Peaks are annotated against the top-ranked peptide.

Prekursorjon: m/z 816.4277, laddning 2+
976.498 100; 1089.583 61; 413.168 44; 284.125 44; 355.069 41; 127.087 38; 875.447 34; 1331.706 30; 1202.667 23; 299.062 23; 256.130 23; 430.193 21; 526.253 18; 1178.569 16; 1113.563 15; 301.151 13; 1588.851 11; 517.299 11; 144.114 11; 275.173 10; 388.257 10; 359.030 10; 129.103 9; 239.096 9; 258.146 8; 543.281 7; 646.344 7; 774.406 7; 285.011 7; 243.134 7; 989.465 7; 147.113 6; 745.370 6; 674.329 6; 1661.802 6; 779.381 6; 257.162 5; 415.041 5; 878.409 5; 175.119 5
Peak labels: 147.113 is y1 | 275.173 is y2 | 388.257 is y3 | 517.299 is y4 | 646.344 is y5 | 774.406 is y6 | 875.447 is y7 | 976.498 is y8 | 1089.583 is y9 | 1202.667 is y10 | 1331.706 is y11 | 301.151 is b2 | 430.193 is b3 | 543.281 is b4 | 129.103 is y1-H2O | 257.162 is y2-H2O | 258.146 is y2-NH3 | 284.125 is b2-NH3 | 413.168 is b3-NH3 | 526.253 is b4-NH3 | 144.114 is a1 | 243.134 is internal EL
Proposed sequence: K(carb)EELLTTQEELQK, 90%
Formula: C69H118N18O27 | Precursor mass error: -0.3 ppm | Matched intensity: 67% | Bond coverage: 11 of 12 | Protein match: Transcription termination factor Rho (rho, A0A6S5KHF2) | Residues: 367-379 | Species: Enterobacter cloacae | Precursor neutral mass: 1630.841 Da

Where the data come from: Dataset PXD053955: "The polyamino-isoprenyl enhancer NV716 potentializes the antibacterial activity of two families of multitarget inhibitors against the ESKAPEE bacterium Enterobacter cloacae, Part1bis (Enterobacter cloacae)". The sample analysed here came from Enterobacter cloacae. Recorded for this sample: strain: ATCC 23355; material: cell lysate; extract: streptavidin enrichment of click-labelled proteins. Proteolysis was carried out with trypsin. The data come from Q Exactive Plus. Fragment m/z values are singly charged equivalents where a charge could be assigned, and as recorded otherwise.